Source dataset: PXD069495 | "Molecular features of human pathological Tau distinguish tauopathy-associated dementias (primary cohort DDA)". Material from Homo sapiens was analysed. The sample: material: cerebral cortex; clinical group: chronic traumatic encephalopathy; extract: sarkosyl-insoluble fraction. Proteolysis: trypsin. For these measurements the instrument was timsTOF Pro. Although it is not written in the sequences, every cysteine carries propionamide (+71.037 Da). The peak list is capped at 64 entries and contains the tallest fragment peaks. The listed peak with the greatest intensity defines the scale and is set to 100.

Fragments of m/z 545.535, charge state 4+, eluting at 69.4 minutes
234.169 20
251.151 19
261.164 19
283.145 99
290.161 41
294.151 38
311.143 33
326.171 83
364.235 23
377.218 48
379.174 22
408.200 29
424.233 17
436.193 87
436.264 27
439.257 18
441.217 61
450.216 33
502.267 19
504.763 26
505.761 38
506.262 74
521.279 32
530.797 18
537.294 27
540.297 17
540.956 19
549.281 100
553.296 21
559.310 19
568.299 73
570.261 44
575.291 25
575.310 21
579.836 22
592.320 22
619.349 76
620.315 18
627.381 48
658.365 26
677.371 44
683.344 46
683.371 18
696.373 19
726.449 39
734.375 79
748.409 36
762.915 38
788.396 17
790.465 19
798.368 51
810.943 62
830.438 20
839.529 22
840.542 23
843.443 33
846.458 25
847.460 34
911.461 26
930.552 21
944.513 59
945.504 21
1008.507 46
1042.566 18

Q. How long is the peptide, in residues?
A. The peptide has 19 residues.

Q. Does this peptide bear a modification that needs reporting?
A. Yes. Present: oxidation on M18.

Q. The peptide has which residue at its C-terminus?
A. The residue is lysine (K).

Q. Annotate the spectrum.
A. [(294.15, "y2"), (441.22, "y3"), (570.26, "y4"), (683.34, "y5"), (798.37, "y6"), (911.46, "y7"), (1008.51, "y8"), (504.76, "y8 2+"), (311.14, "b2"), (592.32, "b5"), (537.29, "b15 3+"), (377.22, "y3-CH4SO"), (506.26, "y4-CH4SO"), (619.35, "y5-CH4SO"), (734.38, "y6-CH4SO"), (847.46, "y7-CH4SO"), (944.51, "y8-CH4SO"), (283.15, "a2"), (326.17, "int(PLD)"), (379.17, "int(PSGH)"), (436.19, "int(PSGHG)"), (439.26, "int(PLDI)"), (549.28, "int(PSGHGL)"), (568.30, "int(PLDIE)")]

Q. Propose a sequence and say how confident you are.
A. YFIAPSGHGLKPLDIEFM(ox)K (high, 99%)

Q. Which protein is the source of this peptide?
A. Septin-7 (SEPTIN7, Q16181), residues 163 to 181.

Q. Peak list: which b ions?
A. b2, b5 and b15.

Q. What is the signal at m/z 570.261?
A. That's y4 at m/z 570.261, in other words the last 4 residues (EFMK), charge 1+.